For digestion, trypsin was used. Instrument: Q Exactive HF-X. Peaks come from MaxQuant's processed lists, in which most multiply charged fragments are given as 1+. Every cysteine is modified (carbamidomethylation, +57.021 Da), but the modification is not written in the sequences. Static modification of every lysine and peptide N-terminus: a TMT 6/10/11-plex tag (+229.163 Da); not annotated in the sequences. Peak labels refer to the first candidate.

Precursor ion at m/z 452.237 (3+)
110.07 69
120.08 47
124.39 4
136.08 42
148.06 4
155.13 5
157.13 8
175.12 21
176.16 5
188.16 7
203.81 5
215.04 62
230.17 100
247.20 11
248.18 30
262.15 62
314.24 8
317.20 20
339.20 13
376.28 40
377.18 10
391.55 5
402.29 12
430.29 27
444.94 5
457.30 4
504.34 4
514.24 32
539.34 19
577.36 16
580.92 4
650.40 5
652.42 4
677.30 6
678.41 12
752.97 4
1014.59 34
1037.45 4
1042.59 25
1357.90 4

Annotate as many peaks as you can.
175.12 [y1 +R], 262.15 [y2 +S], 377.18 [y3 +D], 514.24 [y4 +H], 677.30 [y5 +Y], 317.20 [b1 +S], 430.29 [b2 +L], 577.36 [b3 +F], 678.41 [b4 +T], 402.29 [a2], 110.07 [imm. H], 120.08 [imm. F], 136.08 [imm. Y], 230.17 [cleaved tag]

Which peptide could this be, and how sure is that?
SLFTYHDSR - 0.99

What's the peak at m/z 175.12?
That peak, m/z 175.12, is y1: the last residue (R), charge 1+.